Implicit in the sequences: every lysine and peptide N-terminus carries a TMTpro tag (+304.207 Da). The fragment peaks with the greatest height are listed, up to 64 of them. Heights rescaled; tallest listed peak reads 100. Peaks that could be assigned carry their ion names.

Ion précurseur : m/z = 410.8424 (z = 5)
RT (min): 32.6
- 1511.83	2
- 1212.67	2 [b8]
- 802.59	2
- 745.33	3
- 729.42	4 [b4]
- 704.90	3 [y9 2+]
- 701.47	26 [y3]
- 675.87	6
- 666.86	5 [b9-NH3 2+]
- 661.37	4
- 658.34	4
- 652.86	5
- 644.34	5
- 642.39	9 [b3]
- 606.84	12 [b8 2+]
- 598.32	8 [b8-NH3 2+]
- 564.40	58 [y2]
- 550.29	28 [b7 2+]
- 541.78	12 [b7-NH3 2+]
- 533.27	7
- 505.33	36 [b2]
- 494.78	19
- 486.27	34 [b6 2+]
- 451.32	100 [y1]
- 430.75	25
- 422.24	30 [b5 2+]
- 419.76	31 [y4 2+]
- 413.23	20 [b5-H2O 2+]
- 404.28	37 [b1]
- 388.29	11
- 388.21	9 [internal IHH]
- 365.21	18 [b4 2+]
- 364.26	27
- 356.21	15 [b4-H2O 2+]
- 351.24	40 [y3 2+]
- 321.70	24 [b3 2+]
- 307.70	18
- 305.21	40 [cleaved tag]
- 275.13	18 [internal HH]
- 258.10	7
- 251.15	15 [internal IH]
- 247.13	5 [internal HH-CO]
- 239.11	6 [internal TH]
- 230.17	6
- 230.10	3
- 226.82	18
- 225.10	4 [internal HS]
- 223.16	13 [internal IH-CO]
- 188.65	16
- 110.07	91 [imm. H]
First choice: VTHSNQQIHHIK
Conf.: 0.99
PTMs: only the fixed ones | Molecular formula: C78[13C]14H150N24[15N]4O24 | Precursor mass error: +1.3 ppm | Organism: Bdellovibrio bacteriovorus

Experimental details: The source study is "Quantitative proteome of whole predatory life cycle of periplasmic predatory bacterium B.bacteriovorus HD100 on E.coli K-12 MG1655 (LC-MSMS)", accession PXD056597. The sample was prepared from Bdellovibrio bacteriovorus HD100. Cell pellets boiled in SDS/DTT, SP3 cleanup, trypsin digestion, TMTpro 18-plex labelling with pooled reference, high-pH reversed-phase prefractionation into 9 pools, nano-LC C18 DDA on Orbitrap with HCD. Sample conditions: strain: HD100 and K-12 MG1655; material: cell pellet; genotype: wild type; medium: Ca/HEPES buffer. Enzyme used for proteolysis: trypsin. Analysis was carried out on Orbitrap Fusion Lumos.